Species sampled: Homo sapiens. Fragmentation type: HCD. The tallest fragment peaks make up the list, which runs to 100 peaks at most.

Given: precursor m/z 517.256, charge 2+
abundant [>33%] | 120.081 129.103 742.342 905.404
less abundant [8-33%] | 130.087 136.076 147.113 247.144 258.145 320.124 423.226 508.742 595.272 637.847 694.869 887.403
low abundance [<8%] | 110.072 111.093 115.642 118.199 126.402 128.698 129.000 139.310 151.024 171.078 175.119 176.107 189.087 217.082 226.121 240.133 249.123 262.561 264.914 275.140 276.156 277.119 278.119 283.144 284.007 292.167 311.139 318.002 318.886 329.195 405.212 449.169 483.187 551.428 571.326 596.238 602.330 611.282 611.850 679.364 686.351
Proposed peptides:
- KYFGDFEK | 99%
Molecular formula: C50H68N10O14
Calculated monoisotopic mass: 1032.4916 Da
Share of listed intensity explained: 79%
Bonds covered: 6 of 7
Source protein: DNA polymerase beta (POLB, P06746)
Residues: 141-148
Observed mass: 1032.497 Da
Annotated peaks:
- y1-H2O, 129.103
- y6, 742.342
- y7, 905.404
- imm(F), 120.081
- imm(Y), 136.076
- y3, 423.226
- y1, 147.113
- y5, 595.272
- y1-NH3, 130.087
- p-NH3++, 508.742
- int FGD, 320.124
- y2-H2O, 258.145
- b7, 887.403
- int FE, 277.119
- b2, 292.167
- int YF-CO, 283.144
- int YFGD, 483.187
- int GDFE, 449.169
- int FE-CO, 249.123
- b5, 611.282
- y2, 276.156
- b2-NH3, 275.140
- int YF, 311.139
- y3-H2O, 405.212